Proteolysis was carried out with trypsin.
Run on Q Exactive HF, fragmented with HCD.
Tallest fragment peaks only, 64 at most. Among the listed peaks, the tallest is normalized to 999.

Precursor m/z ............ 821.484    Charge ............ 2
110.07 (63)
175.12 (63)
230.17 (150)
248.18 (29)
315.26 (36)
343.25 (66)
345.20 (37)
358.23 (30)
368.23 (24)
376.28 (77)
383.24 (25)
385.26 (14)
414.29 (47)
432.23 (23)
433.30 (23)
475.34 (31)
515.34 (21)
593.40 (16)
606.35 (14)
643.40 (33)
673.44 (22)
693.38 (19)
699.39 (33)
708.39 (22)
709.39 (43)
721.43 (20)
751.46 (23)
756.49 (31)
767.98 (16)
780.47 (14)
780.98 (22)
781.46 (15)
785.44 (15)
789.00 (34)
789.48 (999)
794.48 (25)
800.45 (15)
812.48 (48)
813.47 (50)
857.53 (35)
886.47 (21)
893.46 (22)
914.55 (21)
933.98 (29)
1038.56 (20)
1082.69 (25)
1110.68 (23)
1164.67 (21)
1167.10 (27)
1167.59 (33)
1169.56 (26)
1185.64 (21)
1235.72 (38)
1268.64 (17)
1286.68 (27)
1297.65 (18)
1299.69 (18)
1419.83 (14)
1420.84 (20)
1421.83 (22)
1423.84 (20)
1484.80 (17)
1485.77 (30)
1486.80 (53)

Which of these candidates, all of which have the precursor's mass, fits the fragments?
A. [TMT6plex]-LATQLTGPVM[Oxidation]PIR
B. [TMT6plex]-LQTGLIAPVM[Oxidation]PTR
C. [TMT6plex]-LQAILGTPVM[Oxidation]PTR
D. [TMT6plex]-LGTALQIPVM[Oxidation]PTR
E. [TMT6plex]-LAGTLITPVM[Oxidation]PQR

The answer is [TMT6plex]-LATQLTGPVM[Oxidation]PIR, option A.

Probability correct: 99%
Interpreted peaks:
y(1) 175.12
whole tag 230.17
a(1) 315.26
b(1) 343.25
y(3)-NH3 368.23
y(3) 385.26
b(2) 414.29
b(3) 515.34
b(4) 643.40
y(7)-CH4SO 721.43
y(7) 785.44
prec-CH4SO^2 789.48
prec-H2O^2 812.48
b(6) 857.53
b(7) 914.55
b(9) 1110.68
y(11)-CH4SO 1164.67
y(12)-CH4SO 1235.72